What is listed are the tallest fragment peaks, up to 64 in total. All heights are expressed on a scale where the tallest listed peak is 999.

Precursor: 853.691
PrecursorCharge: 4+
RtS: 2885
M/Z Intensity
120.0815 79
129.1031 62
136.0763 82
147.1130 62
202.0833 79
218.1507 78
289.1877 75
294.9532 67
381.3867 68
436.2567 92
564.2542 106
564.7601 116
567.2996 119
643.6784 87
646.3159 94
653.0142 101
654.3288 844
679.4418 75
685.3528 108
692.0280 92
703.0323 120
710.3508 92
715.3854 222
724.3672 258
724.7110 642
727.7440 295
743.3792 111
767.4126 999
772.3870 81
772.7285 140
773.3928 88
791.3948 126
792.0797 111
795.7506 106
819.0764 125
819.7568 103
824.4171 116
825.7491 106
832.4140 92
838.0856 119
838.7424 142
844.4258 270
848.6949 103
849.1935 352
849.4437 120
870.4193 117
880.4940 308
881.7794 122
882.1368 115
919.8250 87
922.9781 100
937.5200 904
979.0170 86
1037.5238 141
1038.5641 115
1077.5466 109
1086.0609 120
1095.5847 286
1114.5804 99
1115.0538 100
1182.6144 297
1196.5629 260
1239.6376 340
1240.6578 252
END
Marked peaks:
147.1130	y1
218.1507	y2
289.1877	y3
436.2567	y4
567.2996	y5
654.3288	y6
767.4126	y7
880.4940	y8
937.5200	y9
1038.5641	y10
1095.5847	y11
792.0797	b20+++
825.7491	b21+++
129.1031	y1-H2O
849.1935	p-H2O++++
849.4437	p-NH3++++
120.0815	immonium F
136.0763	immonium Y
Hits:
#1 [+43.0058]-FIYQNPHIFKDKVVLDVGC[+57.0215]GTGILSMFAAK | 0.90
Matched intensity: 42%; Bonds covered: 11 of 29; From protein: Protein arginine N-methyltransferase 3 (PRMT3, O60678); Protein's organism: Homo sapiens

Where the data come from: Species of origin: Homo sapiens. These are HCD spectra.